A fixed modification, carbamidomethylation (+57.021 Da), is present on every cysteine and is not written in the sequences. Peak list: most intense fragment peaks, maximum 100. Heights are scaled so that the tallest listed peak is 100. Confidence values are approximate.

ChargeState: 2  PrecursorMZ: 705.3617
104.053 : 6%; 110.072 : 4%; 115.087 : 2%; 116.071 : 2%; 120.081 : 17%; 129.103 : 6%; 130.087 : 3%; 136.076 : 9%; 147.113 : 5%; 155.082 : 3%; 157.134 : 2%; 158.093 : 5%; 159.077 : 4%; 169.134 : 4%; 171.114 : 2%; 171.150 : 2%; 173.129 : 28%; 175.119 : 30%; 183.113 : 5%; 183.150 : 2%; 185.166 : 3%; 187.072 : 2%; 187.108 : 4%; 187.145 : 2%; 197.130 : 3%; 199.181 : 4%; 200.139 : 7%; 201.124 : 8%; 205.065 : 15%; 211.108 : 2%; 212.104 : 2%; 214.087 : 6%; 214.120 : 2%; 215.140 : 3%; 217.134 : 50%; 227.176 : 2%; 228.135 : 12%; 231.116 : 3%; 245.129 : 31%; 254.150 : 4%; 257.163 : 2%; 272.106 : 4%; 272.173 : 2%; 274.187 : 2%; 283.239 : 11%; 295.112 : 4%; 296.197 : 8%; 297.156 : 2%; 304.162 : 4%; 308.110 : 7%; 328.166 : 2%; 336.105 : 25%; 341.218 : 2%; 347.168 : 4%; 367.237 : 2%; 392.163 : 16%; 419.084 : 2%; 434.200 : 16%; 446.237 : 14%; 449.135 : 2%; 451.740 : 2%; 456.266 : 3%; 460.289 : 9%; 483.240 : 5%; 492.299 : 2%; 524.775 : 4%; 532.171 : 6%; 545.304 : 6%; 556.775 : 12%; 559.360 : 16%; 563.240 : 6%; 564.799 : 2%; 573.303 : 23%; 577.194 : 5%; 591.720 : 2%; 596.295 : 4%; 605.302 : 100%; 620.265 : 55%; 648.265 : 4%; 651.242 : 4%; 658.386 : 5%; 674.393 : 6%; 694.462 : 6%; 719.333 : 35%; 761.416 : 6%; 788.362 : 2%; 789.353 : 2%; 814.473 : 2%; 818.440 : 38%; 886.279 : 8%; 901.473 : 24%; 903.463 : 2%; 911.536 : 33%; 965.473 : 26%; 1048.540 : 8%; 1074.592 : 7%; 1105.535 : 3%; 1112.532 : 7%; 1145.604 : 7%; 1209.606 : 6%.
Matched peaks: 175.119 is y(1); 274.187 is y(2); 460.289 is y(4); 559.360 is y(5); 761.416 is y(7); 818.440 is y(8); 965.473 is y(9); 483.240 is y(9)++; 556.775 is y(10)++; 1209.606 is y(11); 605.302 is y(11)++; 201.124 is b(2); 158.093 is y(1)-NH3; 257.163 is y(2)-NH3; 901.473 is y(9)-CH4SO; 1048.540 is y(10)-CH4SO; 524.775 is y(10)-CH4SO++; 1145.604 is y(11)-CH4SO; 573.303 is y(11)-CH4SO++; 596.295 is y(11)-H2O++; 183.113 is b(2)-H2O; 173.129 is a(2); 392.163 is int. PFM[Oxidation]; 651.242 is int. PFM[Oxidation]GSD; 104.053 is imm(M); 120.081 is imm(F)
Top hit: SIPFM[Oxidation]GSDVSVVR [99%]
Chemical formula: C61H100N16O20S
Calculated monoisotopic mass: 1408.7021 Da
Precursor error: +4.8 ppm
Bond coverage: 9 of 12

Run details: Biological source: Homo sapiens. Ions fragmented via HCD.